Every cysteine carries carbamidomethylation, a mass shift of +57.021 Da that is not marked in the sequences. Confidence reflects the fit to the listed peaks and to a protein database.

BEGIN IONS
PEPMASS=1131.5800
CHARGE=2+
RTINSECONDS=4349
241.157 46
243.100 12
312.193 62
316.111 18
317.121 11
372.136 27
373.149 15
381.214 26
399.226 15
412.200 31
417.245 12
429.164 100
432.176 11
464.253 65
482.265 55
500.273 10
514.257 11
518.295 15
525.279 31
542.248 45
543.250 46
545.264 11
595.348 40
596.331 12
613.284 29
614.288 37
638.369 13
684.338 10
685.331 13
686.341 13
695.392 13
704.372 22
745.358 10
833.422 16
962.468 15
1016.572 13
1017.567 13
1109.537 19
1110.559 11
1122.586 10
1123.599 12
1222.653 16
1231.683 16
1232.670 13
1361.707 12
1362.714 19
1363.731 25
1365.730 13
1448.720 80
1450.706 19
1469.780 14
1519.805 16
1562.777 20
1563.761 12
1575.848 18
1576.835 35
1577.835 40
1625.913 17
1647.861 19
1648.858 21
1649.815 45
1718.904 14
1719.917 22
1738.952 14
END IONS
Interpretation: (+27.99)-IVASTLSNPELFEEWTGNVK
ID confidence: 0.85
Theoretical neutral mass: 2261.1216 Da; Mass error: +10.5 ppm; Share of listed intensity explained: 34%; Cleavages seen: 13 of 19; From protein: Aspartate aminotransferase, cytoplasmic (GOT1, P17174); Protein positions: 306-325; Neutral mass: 2261.145 Da; Order taken from the database: I1-V2, P9-L11, G17-K20
Peak labels: b2 at 241.157; b3 at 312.193; b4-H2O at 381.214; b4 at 399.226; y4 at 417.245; b5-H2O at 482.265; b5 at 500.273; y5 at 518.295; b6-H2O at 595.348; y6 at 704.372; y7 at 833.422; y8 at 962.468; y9 at 1109.537; prec-H2O(2+) at 1122.586; y12 at 1448.720; y13 at 1562.777; y14 at 1649.815

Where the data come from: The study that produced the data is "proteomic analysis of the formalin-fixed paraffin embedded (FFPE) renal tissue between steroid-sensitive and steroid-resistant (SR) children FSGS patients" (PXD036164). Species sampled: Homo sapiens. Recorded for this sample: material: kidney biopsy, formalin-fixed paraffin-embedded; clinical group: focal segmental glomerulosclerosis (children). Peptides were produced with trypsin as the protease. The mass spectrometer used was Q Exactive HF, with HCD as the fragmentation method.